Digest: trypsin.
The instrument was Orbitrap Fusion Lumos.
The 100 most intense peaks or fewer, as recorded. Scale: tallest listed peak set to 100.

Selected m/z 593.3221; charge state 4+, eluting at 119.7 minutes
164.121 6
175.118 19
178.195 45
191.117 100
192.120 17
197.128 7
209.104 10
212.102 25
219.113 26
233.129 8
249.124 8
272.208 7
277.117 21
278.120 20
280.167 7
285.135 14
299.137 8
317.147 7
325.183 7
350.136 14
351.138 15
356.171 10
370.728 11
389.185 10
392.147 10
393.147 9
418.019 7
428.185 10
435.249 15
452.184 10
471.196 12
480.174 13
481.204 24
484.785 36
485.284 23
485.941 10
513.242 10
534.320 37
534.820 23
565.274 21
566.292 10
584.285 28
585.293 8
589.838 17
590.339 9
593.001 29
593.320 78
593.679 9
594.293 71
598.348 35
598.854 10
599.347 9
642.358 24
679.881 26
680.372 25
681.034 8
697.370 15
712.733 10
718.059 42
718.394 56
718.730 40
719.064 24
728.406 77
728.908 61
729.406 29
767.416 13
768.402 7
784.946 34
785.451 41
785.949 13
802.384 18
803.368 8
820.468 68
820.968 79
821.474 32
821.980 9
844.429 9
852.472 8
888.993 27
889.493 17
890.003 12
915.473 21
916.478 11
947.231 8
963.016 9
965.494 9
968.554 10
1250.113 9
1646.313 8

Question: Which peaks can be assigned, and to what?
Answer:
175.12 → y_1
370.73 → y_6^2
435.25 → y_7^2
968.55 → y_8
484.79 → y_8^2
534.32 → y_9^2
598.35 → y_10^2
679.88 → y_11^2
728.41 → y_12^2
485.94 → y_12^3
784.95 → y_13^2
820.47 → y_14^2
888.99 → y_15^2
680.37 → y_17^3
718.06 → y_18^3
219.11 → b_2
802.38 → b_7
915.47 → b_8
852.47 → y_7-NH3
589.84 → y_10-NH3^2
191.12 → a_2
593.32 → precursor^4
197.13 → internal PV
209.10 → internal HA
212.10 → internal NP
285.14 → internal FH
356.17 → internal FHA
471.20 → internal DFHA
513.24 → internal LDFH
192.12 → a_2+i
485.28 → y_8^2+i
534.82 → y_9^2+i
590.34 → y_10-NH3^2+i
598.85 → y_10^2+i
718.39 → y_18^3+i
718.73 → y_18^3+2i
719.06 → y_18^3+3i
728.91 → y_12^2+i
729.41 → y_12^2+2i
785.45 → y_13^2+i
785.95 → y_13^2+2i
820.97 → y_14^2+i
821.47 → y_14^2+2i
821.98 → y_14^2+3i
889.49 → y_15^2+i
890.00 → y_15^2+2i
916.48 → b_8+i

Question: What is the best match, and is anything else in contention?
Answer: {"AFLDFHALPYQVVEVNPVRR": 0.99}

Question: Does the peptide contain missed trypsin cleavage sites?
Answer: missed=1; after R19.

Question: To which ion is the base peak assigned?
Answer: The peak at m/z 191.117 is the ion a_2, which here means the first 2 residues (AF), charge 1+, minus CO.